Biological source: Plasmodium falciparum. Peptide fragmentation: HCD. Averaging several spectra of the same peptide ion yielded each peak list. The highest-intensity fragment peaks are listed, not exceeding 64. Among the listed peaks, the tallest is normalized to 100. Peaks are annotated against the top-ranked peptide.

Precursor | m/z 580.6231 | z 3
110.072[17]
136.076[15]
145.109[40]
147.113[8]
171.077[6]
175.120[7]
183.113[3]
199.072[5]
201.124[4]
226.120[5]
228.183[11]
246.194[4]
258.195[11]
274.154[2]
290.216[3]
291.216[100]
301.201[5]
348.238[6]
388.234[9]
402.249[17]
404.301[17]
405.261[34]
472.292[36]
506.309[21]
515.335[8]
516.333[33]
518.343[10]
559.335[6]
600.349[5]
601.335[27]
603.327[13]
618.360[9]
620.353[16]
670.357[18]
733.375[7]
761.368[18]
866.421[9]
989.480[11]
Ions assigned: 145.109 = tag ion; 258.195 = b1+; 291.216 = y1+; 388.234 = y2-NH3+; 405.261 = y2+; 472.292 = b3+; 506.309 = y3+; 601.335 = b4+; 603.327 = y4-NH3+; 620.353 = y4+; 733.375 = a5+; 761.368 = b5+; 866.421 = y6+; 989.480 = b7+
Candidates, best first:
  [iTRAQ4plex]-IVDEC[Carbamidomethyl]IDMNTNK[iTRAQ4plex] (secure)
Mods: an iTRAQ 4-plex tag on the N-terminus, carbamidomethylation on C5 and an iTRAQ 4-plex tag on K12; Calculated mass: 1738.8473 Da; Intensity explained: 61%; Residues the ladder does not order: V2-D3